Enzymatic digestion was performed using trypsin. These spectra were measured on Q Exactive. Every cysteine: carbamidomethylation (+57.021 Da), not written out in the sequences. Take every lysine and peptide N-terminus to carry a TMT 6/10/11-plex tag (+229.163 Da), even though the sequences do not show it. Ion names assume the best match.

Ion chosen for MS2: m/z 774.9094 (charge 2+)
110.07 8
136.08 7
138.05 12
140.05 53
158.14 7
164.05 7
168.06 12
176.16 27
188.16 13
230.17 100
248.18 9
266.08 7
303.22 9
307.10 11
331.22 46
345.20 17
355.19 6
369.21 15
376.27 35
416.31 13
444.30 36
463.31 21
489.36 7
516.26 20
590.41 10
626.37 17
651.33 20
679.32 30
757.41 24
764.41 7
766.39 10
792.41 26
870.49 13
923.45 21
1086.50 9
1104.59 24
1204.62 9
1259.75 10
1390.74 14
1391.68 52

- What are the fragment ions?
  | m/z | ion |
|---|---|
| 376.27 | y1 +K |
| 463.31 | y2 +S |
| 626.37 | y3 +Y |
| 757.41 | y4 +M |
| 870.49 | y5 +I |
| 1204.62 | y8 +GNY |
| 345.20 | b1 +D |
| 516.26 | b3 +GN |
| 679.32 | b4 +Y |
| 792.41 | b5 +I |
| 923.45 | b6 +M |
| 1086.50 | b7 +Y |
| 651.33 | a4 |
| 764.41 | a5 |
| 766.39 | precursor-NH3++ |
| 136.08 | imm(Y) |
| 230.17 | cleaved tag |

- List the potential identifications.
  DGNYIMYSK
Probability: 99%